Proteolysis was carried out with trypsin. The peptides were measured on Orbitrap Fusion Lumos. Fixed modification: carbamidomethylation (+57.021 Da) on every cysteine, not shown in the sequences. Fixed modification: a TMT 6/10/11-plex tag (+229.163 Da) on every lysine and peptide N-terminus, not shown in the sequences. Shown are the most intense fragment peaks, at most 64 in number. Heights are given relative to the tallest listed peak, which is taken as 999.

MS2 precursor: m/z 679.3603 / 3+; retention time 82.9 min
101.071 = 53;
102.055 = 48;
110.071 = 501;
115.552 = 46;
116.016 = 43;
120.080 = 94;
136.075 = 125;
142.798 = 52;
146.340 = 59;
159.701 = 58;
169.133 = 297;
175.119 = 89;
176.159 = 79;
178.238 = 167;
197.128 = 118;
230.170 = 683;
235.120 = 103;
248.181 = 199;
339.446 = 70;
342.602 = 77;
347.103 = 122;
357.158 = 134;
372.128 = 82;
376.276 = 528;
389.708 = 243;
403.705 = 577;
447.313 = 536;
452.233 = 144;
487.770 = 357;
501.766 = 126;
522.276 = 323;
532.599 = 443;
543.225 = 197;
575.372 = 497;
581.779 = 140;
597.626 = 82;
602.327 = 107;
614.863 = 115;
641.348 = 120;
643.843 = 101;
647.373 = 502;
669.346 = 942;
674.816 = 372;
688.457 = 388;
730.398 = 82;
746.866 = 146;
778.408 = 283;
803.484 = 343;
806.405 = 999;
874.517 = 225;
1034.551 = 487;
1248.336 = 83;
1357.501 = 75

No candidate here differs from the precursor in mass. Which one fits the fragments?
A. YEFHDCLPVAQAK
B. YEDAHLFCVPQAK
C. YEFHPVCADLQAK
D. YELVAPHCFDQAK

C, which is YEFHPVCADLQAK. Matched b and y ions stand at 7 for A, 4 for B, 15 for C and 4 for D.

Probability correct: 99%
Fragment ions: 806.405 = b4, 669.346 = b3, 230.170 = whole tag, 403.705 = b4^2, 447.313 = y2, 376.276 = y1, 110.071 = immonium H, 575.372 = y3, 1034.551 = y7, 688.457 = y4, 674.816 = b9^2, 803.484 = y5, 522.276 = b2, 169.133 = internal PV-28, 778.408 = a4, 874.517 = y6, 543.225 = internal PVCAD, 452.233 = b5^2, 581.779 = b7^2, 357.158 = internal PVC, 501.766 = b6^2, 136.075 = immonium Y, 347.103 = internal CAD, 641.348 = a3, 197.128 = internal PV, 235.120 = internal HP, 120.080 = immonium F, 101.071 = immonium Q, 102.055 = immonium E